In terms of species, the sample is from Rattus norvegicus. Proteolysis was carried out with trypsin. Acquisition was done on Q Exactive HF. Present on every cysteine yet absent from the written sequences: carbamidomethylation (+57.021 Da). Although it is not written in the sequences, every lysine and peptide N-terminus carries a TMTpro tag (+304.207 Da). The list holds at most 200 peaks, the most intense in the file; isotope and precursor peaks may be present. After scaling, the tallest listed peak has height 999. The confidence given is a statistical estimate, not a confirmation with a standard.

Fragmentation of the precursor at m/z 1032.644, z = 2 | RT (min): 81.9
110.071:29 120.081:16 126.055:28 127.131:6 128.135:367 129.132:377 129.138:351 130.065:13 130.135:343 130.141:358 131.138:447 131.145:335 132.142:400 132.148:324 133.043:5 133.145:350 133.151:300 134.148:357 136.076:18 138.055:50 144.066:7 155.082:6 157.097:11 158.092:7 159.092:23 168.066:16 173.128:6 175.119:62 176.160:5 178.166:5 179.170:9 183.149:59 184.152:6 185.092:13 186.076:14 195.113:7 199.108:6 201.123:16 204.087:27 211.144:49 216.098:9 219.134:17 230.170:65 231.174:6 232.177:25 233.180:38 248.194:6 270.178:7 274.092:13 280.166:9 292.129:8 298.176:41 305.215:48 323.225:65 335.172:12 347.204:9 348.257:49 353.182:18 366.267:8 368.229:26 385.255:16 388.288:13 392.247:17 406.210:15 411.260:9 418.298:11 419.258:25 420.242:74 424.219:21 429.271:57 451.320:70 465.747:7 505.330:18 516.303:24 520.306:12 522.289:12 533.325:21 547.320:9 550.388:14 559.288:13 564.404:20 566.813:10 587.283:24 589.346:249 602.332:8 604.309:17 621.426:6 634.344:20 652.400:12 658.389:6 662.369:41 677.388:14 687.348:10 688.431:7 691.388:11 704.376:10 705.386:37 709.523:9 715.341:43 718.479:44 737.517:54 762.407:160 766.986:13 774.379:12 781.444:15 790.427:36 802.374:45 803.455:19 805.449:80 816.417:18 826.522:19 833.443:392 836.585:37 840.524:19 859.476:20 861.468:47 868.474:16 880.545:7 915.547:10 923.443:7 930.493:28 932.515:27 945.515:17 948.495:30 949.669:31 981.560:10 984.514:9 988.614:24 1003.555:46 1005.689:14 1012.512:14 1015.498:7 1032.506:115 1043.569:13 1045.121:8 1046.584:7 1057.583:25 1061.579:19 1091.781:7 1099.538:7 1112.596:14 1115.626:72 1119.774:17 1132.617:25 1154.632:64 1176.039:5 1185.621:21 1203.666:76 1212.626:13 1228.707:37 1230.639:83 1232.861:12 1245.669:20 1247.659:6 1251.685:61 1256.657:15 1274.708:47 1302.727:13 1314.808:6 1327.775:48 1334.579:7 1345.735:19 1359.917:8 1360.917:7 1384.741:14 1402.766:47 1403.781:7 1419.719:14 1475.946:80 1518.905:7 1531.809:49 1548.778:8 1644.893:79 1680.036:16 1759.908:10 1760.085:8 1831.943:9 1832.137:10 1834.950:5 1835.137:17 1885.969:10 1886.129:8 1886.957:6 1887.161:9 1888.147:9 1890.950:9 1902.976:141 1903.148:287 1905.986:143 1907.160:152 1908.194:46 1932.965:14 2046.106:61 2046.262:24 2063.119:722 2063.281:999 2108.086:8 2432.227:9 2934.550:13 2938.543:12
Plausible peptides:
  KVIGILQDGFPIR [90%]
Modifications: only the fixed ones
Molecular formula: C84[13C]14H164N20[15N]4O23
Calculated monoisotopic mass: 2063.2752 Da
Explained intensity: 45%
Protein's organism: Rattus norvegicus
Observed mass: 2063.273 Da
Annotated peaks:
ion	m/z
imm. F	120.081
reporter ion	127.131
reporter ion	128.135
reporter ion	129.132
reporter ion	129.138
reporter ion	130.135
reporter ion	130.141
reporter ion	131.138
reporter ion	131.145
reporter ion	132.142
reporter ion	132.148
reporter ion	133.145
reporter ion	133.151
reporter ion	134.148
y1-NH3	158.092
y1	175.119
intact tag	305.215
y3-NH3	368.229
y3	385.255
y5	589.346
y6-NH3	687.348
y6	704.376
a1	709.523
b1	737.517
b9++	766.986
b2	836.585
b10++	840.524
y8	945.515
b3	949.669
a5	1091.781
y10	1115.626
b5	1119.774
y11	1228.707
b6	1232.861
y12	1327.775
b8	1475.946
b10	1680.036